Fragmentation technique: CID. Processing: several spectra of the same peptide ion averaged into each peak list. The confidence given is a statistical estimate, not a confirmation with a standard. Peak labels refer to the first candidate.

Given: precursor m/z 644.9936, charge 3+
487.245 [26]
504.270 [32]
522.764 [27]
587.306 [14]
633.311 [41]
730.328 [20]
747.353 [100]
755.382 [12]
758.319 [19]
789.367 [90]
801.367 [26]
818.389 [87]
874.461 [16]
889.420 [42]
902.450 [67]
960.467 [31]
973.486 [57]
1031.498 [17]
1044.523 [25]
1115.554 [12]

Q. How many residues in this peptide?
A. 18 residues.

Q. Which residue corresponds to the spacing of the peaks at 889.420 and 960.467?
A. Measured gap 71.047 versus residue mass 71.037: a match to alanine (A).

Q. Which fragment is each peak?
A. {"y4": 504.270, "y5": 633.311, "y6": 747.353, "y7": 818.389, "y8": 889.420, "y9": 960.467, "y10": 1031.498, "b5": 587.306, "b7": 789.367, "b8": 902.450, "b9": 973.486, "b10": 1044.523, "b11": 1115.554, "y4-NH3": 487.245, "y6-NH3": 730.328, "y7-NH3": 801.367, "a8": 874.461}

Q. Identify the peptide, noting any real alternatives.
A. FPTLQSDIAAAANESLER, 98%

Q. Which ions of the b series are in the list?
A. b5, b7, b8, b9, b10 and b11.

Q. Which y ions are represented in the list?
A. y4, y5, y6, y7, y8, y9 and y10.

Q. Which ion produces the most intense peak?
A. What appears at m/z 747.353 is y6, namely the last 6 residues (NESLER), charge 1+.